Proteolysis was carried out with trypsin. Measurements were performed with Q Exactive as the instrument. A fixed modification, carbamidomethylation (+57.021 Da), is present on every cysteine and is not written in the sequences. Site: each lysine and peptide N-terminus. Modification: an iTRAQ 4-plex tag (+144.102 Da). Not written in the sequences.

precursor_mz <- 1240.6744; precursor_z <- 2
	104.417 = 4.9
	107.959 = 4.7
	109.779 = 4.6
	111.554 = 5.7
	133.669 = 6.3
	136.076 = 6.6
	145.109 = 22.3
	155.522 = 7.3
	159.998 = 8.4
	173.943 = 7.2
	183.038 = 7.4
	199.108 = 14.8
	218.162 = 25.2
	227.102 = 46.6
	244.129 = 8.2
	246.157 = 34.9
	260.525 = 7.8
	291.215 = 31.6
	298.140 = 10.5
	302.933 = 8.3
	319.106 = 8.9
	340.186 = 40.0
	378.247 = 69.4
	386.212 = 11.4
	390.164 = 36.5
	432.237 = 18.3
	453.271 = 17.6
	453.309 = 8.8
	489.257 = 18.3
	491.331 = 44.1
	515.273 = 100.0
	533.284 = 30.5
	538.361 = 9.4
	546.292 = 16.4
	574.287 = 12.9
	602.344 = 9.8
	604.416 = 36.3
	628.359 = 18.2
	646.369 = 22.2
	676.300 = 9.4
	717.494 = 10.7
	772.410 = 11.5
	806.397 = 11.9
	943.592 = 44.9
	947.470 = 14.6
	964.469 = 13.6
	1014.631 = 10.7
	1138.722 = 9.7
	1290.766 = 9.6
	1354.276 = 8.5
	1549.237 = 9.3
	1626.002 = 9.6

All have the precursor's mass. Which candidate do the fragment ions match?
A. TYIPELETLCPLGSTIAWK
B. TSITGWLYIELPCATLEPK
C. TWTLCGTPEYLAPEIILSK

TWTLCGTPEYLAPEIILSK, listed as C. b and y ions matched to peaks: 2 for A, 2 for B and 13 for C.

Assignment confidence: 99%
What each peak is: 291.215: y1, 378.247: y2, 491.331: y3, 604.416: y4, 717.494: y5, 943.592: y7, 1014.631: y8, 246.157: b1, 432.237: b2, 533.284: b3, 646.369: b4, 806.397: b5, 964.469: b7, 515.273: b3-H2O, 628.359: b4-H2O, 218.162: a1, 199.108: int TP, 227.102: int PE, 298.140: int APE, 319.106: int CGT, 340.186: int PEI, 390.164: int PEY, 453.271: int PEII, 574.287: int PEYLA, 136.076: immonium Y, 145.109: whole tag